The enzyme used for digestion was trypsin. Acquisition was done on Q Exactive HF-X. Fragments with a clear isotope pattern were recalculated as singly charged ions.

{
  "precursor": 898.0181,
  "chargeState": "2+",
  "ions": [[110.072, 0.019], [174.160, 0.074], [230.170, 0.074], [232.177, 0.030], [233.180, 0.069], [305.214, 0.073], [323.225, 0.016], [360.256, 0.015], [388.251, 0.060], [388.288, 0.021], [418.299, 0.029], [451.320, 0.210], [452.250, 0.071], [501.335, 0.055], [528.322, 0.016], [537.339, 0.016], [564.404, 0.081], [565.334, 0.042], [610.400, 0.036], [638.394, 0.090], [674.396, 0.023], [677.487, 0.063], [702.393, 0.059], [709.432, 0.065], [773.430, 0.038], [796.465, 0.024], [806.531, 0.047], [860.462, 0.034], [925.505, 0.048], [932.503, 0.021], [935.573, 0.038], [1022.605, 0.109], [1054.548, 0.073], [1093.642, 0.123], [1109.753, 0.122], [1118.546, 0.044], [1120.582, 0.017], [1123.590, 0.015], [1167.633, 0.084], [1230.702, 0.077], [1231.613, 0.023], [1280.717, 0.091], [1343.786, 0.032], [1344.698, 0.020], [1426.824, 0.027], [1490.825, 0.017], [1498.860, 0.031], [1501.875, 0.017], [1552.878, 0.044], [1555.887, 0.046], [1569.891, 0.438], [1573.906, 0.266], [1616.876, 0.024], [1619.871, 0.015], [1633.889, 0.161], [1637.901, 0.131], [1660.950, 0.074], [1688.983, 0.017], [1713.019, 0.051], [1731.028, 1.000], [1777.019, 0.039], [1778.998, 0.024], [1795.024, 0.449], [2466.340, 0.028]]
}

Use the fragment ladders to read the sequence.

A precursor at m/z 898.0181 with charge 2+ means a neutral mass of 1794.022 Da.

y fragments, read from the C-terminus, starting with one water and one proton (19.018):
y1 451.320: +432.302 = K(+304.21)
y2 564.404: +113.084 = L/I
y3 677.487: +113.083 = L/I
y4 806.531: +129.044 = E
y5 935.573: +129.042 = E
y6 1022.605: +87.032 = S
y7 1093.642: +71.037 = A
y8 1230.702: +137.060 = H
y9 1343.786: +113.084 = L/I
MH+ minus the last y ion: 451.24 = M(+15.99) with the terminal +304.21

For the b series, read from the N-terminus and start from a proton (1.007):
b1 452.250: +451.243 = M(+15.99) with the terminal +304.21
b2 565.334: +113.084 = L/I
b3 702.393: +137.059 = H
b4 773.430: +71.037 = A
b5 860.462: +87.032 = S
b7 1118.546: +258.084 = a mass that would fit E + E
Last b -> MH+ - H2O (whole peptide): 658.47 = a gap (residues unknown)

Peptide matched to the spectrum: (tmtpro)-M(ox)LHASEELLK(tmtpro), computed mass 1794.021 Da. Telling L from I takes more than these masses.

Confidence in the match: 0.99
Peaks accounted for: 451.320 y1, 564.404 y2, 677.487 y3, 806.531 y4, 935.573 y5, 1022.605 y6, 1093.642 y7, 1230.702 y8, 1343.786 y9, 452.250 b1, 565.334 b2, 702.393 b3, 773.430 b4, 860.462 b5, 1118.546 b7, 501.335 b2-CH4SO, 638.394 b3-CH4SO, 709.432 b4-CH4SO, 796.465 b5-CH4SO, 925.505 b6-CH4SO, 1054.548 b7-CH4SO, 1167.633 b8-CH4SO, 1280.717 b9-CH4SO, 537.339 a2, 674.396 a3, 1795.024 prec, 110.072 immonium H, 305.214 cleaved tag